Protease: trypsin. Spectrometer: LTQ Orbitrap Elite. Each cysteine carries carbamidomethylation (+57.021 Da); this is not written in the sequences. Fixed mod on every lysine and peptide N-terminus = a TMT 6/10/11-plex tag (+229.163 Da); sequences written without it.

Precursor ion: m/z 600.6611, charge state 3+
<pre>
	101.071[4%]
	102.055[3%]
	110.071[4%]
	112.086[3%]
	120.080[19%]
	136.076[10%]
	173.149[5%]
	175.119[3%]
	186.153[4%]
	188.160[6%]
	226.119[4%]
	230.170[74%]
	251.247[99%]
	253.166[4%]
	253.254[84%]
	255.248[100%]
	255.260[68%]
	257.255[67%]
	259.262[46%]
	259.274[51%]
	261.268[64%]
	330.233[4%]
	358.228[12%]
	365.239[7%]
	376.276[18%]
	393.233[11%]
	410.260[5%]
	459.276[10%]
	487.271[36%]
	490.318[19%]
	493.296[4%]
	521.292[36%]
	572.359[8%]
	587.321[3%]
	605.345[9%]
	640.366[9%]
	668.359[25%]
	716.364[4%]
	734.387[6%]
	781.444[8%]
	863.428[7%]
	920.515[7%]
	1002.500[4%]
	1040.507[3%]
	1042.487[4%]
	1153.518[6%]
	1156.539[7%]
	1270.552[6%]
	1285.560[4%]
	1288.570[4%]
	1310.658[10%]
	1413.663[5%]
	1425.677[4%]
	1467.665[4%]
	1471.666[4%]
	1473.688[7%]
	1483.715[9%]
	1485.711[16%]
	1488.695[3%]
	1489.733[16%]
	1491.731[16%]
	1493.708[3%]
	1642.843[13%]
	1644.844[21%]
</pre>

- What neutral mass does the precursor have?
  1798.961 Da. Working: subtract the proton mass 1.00728 from the m/z, then multiply by 3.

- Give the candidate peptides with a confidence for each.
  YQFLREEDNK
Assignment confidence: 0.99

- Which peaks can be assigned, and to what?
  101.071 [immonium Q] | 102.055 [immonium E] | 112.086 [immonium R-NH3] | 120.080 [immonium F] | 136.076 [immonium Y] | 230.170 [tag ion] | 365.239 [a1] | 376.276 [y1] | 393.233 [b1] | 490.318 [y2] | 493.296 [a2] | 521.292 [b2] | 605.345 [y3] | 640.366 [a3] | 668.359 [b3] | 734.387 [y4] | 781.444 [b4] | 863.428 [y5] | 920.515 [b5-NH3] | 1002.500 [y6-NH3] | 1310.658 [b8]

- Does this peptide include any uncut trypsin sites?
  1: after R5.

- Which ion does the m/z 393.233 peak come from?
  The signal at m/z 393.233 is annotated b1: the first residue (Y), charge 1+.

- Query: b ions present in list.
  b1, b2, b3, b4 and b8.